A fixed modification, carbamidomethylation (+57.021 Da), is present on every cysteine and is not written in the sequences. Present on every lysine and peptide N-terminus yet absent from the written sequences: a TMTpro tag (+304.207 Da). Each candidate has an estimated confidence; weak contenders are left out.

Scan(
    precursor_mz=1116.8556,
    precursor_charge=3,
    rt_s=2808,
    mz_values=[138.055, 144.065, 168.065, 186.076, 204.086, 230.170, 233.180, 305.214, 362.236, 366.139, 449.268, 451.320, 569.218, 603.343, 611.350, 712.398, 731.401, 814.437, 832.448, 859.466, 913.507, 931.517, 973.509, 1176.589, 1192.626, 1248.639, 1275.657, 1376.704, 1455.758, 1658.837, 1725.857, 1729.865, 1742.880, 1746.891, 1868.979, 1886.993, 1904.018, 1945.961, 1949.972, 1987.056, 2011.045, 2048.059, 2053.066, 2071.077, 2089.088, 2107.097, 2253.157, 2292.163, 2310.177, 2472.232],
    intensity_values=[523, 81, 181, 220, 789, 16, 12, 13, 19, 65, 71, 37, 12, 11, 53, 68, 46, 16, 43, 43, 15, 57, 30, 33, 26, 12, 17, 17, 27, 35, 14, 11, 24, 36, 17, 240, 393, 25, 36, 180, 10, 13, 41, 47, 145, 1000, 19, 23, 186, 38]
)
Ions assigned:
451.32 y1+ +K
611.35 y2+ +C
712.40 y3+ +T
859.47 y4+ +F
973.51 y5+ +N
1455.76 y10+
362.24 b1+ +G
449.27 b2+ +S
603.34 b4+ +PG
731.40 b5+ +Q
832.45 b6+ +T
931.52 b7+ +V
1192.63 b9+ +NF
814.44 b6-H2O+
913.51 b7-H2O+
1275.66 b10-H2O+
138.06 HexNAc fragment oxonium
144.07 HexNAc fragment oxonium
168.07 HexNAc-2H2O oxonium
186.08 HexNAc-H2O oxonium
204.09 HexNAc oxonium
366.14 HexHexNAc oxonium
1904.02 Y0+
2107.10 Y1+
2253.16 Y1+Fuc+
2310.18 Y2+
2472.23 Y3+
305.21 whole tag
Interpretation: GSPGQTVN(+1444.53)FTCK
Match confidence: fairly high, 90%
Runners-up: nothing close
Chemical formula: C126[13C]14H228N22[15N]4O64S; Precursor mass error: -0.2 ppm; Matched intensity: 80%; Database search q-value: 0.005; Source protein: Tyrosine-protein phosphatase non-receptor type substrate 1 (Sirpa, P97710); Protein's organism: Rattus norvegicus; Order not shown by the fragments: P3-G4

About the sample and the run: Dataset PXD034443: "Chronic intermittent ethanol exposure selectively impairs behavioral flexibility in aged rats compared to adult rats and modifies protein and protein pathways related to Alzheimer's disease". Derived from Rattus norvegicus. Experimental condition: material: hippocampus; time: aged (70 weeks old at start); tmt mix: ethanol gavage and water gavage rats; fraction: 4. The sample was digested using trypsin. The mass spectrometer was Q Exactive HF.